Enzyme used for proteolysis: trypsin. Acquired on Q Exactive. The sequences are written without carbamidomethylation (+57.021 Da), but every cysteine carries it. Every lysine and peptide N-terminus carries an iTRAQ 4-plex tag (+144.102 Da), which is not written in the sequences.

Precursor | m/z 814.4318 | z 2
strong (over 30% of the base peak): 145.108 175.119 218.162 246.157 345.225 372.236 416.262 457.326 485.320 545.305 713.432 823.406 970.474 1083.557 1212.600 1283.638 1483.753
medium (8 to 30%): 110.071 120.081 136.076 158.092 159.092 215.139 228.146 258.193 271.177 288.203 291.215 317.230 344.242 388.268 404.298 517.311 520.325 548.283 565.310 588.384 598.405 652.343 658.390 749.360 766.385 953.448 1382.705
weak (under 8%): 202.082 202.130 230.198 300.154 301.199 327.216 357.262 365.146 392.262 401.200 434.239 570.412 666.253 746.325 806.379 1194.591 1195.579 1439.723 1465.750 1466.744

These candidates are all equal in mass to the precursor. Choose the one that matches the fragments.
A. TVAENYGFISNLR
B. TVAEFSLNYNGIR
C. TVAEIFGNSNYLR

Candidate C: TVAEIFGNSNYLR.

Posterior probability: 0.99
Identified fragments: 120.081: Imm-F; 136.076: Imm-Y; 145.108: intact tag; 158.092: y1-NH3; 175.119: y1; 202.082: int(NS); 218.162: a1; 246.157: b1; 271.177: y2-NH3; 288.203: y2; 300.154: int(VAE); 317.230: a2; 327.216: b2-H2O; 345.225: b2; 365.146: int(SNY); 388.268: a3; 416.262: b3; 434.239: y3-NH3; 517.311: a4; 545.305: b4; 548.283: y4-NH3; 565.310: y4; 652.343: y5; 658.390: b5; 749.360: y6-NH3; 766.385: y6; 806.379: y7-NH3; 823.406: y7; 953.448: y8-NH3; 970.474: y8; 1083.557: y9; 1194.591: y10-H2O; 1195.579: y10-NH3; 1212.600: y10; 1283.638: y11; 1382.705: y12